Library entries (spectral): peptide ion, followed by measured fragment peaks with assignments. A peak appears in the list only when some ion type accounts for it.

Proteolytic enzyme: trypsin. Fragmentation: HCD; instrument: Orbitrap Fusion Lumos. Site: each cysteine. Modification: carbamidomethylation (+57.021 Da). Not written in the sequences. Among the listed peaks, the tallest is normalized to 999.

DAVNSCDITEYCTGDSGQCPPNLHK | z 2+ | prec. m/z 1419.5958
mass=129.102;height=70 (y1-18)
mass=133.043;height=41 (imm. C(cam))
mass=159.077;height=53 (a2)
mass=187.072;height=97 (b2)
mass=202.082;height=72 (internal NS)
mass=214.119;height=49 (internal VN)
mass=251.151;height=34 (internal LH)
mass=266.162;height=57 (y2-18)
mass=276.066;height=50 (internal CD)
mass=284.173;height=91 (y2)
mass=286.140;height=111 (b3)
mass=309.156;height=51 (internal PPN)
mass=363.097;height=90 (internal SCD)
mass=389.150;height=37 (internal CDI)
mass=400.183;height=70 (b4)
mass=422.240;height=95 (internal PPNL)
mass=477.140;height=213 (internal NSCD)
mass=487.216;height=102 (b5)
mass=511.300;height=35 (y4)
mass=559.299;height=105 (internal PPNLH)
mass=608.352;height=140 (y5)
mass=688.381;height=66 (y6-17)
mass=705.405;height=999 (y6)
mass=744.262;height=37 (b7-18)
mass=745.247;height=53 (b7-17)
mass=762.272;height=118 (b7)
mass=858.334;height=45 (b8-17)
mass=865.437;height=187 (y7)
mass=875.357;height=46 (b8)
mass=1050.517;height=107 (y9)
mass=1120.522;height=34 (y10-17)
mass=1137.548;height=249 (y10)
mass=1252.585;height=43 (y11)
mass=1309.597;height=166 (y12)
mass=1410.645;height=171 (y13)
mass=1553.650;height=58 (y14-17)
mass=1570.676;height=204 (y14)
mass=1716.721;height=54 (y15-17)
mass=1733.738;height=173 (y15)
mass=1845.750;height=39 (y16-17)
mass=1862.777;height=76 (y16)
mass=1963.833;height=106 (y17)
Chance of being right: 99%